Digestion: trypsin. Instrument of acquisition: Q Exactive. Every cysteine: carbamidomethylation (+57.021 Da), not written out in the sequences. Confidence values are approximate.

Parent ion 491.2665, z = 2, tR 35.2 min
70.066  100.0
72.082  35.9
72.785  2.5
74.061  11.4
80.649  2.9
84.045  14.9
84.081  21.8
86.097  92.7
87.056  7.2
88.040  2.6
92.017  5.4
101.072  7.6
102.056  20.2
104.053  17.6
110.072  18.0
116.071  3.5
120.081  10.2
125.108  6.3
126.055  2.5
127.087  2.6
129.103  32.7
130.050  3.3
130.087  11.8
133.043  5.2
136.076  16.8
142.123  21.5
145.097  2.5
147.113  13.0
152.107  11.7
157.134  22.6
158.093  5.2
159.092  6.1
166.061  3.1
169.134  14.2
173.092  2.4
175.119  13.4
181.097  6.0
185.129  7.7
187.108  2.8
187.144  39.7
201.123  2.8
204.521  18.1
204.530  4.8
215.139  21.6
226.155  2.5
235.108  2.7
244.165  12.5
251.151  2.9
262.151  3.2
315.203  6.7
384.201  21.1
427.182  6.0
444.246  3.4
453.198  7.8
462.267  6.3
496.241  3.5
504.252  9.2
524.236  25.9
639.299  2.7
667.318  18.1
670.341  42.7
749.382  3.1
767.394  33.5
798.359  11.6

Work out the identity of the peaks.
147.113	y(1)+
244.165	y(2)+
315.203	y(3)+
444.246	y(4)+
670.341	y(6)+
767.394	y(7)+
384.201	y(7)++
215.139	b(2)+
129.103	y(1)-H2O+
130.087	y(1)-NH3+
226.155	y(2)-H2O+
749.382	y(7)-H2O+
187.144	a(2)+
427.182	int(PEEA)
453.198	int(PPEE)
524.236	int(PPEEA)
70.066	imm(P)
74.061	imm(T)
84.045	imm(E-H2O)
84.081	imm(K-NH3)
86.097	imm(L/I)
102.056	imm(E)

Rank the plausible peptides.
  LTPPEEAPK: 99%